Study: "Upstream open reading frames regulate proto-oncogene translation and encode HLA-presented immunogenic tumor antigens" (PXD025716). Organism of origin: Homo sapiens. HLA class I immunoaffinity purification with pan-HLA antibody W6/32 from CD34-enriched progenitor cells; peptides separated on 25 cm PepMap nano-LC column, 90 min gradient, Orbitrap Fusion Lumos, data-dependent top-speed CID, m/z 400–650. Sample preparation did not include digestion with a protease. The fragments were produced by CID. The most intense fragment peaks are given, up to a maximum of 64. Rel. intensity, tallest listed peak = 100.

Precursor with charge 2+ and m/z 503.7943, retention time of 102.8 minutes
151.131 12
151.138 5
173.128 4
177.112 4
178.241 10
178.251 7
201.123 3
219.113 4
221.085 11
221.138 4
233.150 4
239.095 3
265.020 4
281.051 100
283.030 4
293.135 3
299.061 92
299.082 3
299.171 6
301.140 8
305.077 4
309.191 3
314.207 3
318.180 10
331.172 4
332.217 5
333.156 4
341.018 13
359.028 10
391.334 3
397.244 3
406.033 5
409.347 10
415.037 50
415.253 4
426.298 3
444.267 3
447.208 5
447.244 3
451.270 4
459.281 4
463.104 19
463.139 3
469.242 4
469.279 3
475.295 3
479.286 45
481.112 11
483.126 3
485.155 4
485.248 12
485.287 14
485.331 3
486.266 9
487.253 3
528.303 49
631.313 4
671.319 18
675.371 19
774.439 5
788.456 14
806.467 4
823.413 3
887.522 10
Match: SLLDVFVLT - near certain, 99%
Mods: none
Formula: C48H79N9O14
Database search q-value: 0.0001
Neutral mass: 1005.574 Da
Residues whose order the peaks leave open: S1-L2, D4-V5
Assignments: y2 (233.150) | y3 (332.217) | y4 (479.286) | y7 (806.467) | b2 (201.123) | b3 (314.207) | b5 (528.303) | b6 (675.371) | b7 (774.439) | b8 (887.522) | y7-H2O (788.456) | a2 (173.128)